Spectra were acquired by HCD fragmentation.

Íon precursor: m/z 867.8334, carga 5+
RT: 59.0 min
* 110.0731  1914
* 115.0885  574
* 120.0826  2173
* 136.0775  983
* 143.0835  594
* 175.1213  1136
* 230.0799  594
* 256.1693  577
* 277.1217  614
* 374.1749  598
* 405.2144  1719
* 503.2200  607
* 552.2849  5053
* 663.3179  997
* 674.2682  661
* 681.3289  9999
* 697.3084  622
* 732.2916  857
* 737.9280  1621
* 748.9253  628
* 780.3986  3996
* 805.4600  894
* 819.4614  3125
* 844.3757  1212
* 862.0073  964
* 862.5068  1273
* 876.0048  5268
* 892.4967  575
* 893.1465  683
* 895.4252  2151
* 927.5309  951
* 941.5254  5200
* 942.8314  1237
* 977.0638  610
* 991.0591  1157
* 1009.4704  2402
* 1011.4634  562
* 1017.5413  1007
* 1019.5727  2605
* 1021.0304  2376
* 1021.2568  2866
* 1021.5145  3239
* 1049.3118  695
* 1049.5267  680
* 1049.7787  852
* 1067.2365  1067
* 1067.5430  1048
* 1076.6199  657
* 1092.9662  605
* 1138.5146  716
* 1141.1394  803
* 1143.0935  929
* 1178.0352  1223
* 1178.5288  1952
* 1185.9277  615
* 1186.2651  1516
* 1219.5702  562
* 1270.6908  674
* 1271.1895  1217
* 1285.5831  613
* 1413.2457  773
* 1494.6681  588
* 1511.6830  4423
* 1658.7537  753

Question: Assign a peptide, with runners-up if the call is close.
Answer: AAIPGLRPVRPSGAMYLMVGIEMEHFPEFENDVEFTER
How sure: confident, 99%
Other candidates: n/a

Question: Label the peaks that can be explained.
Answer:
imm(H): 110.0731
a_2: 115.0885
imm(F): 120.0826
imm(Y): 136.0775
b_2: 143.0835
y_1: 175.1213
internal ND: 230.0799
b_3: 256.1693
internal EF: 277.1217
internal FPE: 374.1749
y_3: 405.2144
internal IEME: 503.2200
y_4: 552.2849
y_5-H2O: 663.3179
y_5: 681.3289
internal PEFEND: 732.2916
b_15^2: 737.9280
y_6: 780.3986
b_16^2: 819.4614
b_17^2: 876.0048
b_25^3: 893.1465
y_7: 895.4252
b_18^2: 941.5254
b_19^2: 991.0591
y_8: 1009.4704
b_28^3: 1017.5413
b_20^2: 1019.5727
y_9: 1138.5146
y_19^2: 1178.0352
y_19^2+i: 1178.5288
b_32^3: 1185.9277
b_32^3+i: 1186.2651
b_24^2: 1270.6908
b_24^2+i: 1271.1895
y_10: 1285.5831
y_12-NH3: 1494.6681
y_12: 1511.6830
y_13: 1658.7537

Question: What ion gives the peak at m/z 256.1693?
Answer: m/z 256.1693: b_3, the first 3 residues (AAI), charge 1+.